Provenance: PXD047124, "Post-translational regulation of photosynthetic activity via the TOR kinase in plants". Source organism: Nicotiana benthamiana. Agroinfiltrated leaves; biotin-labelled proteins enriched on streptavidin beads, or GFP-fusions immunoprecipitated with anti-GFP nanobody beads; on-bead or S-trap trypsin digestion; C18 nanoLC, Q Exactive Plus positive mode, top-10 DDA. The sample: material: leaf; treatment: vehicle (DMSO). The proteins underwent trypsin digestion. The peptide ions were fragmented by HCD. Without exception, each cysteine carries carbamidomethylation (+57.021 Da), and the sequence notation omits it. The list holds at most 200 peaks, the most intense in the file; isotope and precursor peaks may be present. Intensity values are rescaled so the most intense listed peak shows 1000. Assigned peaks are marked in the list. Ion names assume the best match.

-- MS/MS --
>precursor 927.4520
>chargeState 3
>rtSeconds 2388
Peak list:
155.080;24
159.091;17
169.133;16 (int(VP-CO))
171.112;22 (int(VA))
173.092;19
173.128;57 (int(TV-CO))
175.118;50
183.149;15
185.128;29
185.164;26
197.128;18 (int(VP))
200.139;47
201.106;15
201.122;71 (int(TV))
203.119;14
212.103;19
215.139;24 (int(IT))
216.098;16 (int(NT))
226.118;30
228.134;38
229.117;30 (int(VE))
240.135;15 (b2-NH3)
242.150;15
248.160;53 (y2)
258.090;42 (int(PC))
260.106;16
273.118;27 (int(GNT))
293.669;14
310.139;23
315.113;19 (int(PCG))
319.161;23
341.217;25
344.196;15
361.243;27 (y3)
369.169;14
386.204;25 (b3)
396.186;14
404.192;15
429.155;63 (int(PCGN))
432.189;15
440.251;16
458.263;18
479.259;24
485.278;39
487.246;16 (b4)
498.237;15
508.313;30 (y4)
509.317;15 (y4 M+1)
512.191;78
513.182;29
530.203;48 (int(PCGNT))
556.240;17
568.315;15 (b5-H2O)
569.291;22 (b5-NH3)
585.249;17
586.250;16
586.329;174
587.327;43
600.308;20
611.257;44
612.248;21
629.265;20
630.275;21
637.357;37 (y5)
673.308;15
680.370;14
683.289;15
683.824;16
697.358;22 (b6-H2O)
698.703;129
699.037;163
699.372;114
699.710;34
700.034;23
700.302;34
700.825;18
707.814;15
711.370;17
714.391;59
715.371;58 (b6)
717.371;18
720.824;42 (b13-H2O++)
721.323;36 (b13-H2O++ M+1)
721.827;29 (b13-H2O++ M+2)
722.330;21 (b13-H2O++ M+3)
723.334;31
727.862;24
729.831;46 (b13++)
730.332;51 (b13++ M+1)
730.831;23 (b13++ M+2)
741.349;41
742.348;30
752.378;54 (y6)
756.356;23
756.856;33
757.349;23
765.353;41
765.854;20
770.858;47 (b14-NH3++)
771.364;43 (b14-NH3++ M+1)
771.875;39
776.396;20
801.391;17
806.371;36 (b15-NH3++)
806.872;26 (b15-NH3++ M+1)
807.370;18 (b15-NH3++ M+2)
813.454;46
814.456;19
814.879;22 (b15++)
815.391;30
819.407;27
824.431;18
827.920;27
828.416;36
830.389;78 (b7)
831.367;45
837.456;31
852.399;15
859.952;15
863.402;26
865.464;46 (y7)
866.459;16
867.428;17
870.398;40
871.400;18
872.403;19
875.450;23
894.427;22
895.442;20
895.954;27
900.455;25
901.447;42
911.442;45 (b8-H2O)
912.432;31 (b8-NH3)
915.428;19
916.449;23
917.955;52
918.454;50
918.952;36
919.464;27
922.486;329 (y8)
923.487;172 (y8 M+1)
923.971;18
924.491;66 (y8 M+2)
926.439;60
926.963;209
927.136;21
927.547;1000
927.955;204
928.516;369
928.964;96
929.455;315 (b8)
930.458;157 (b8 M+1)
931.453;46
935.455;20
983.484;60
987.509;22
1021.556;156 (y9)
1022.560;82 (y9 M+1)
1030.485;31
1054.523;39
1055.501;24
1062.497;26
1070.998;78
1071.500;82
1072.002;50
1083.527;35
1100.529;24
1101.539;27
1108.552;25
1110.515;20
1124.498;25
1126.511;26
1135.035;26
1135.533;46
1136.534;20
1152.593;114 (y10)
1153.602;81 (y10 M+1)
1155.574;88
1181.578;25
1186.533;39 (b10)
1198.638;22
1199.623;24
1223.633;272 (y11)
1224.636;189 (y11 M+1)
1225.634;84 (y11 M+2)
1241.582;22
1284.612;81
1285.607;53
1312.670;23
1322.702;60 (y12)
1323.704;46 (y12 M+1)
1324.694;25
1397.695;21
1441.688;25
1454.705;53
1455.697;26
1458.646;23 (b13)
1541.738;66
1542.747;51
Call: KQETVEDVPCGNTVAMVGLDQ(+0.98)FITK - confident, 99%
Elemental formula: C119H194N30O42S2 | Calculated monoisotopic mass: 2779.3408 Da | Mass error: -2.4 ppm | Share of listed intensity explained: 37% | Cleavages seen: 17 of 24 | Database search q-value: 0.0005 | Observed mass: 2779.334 Da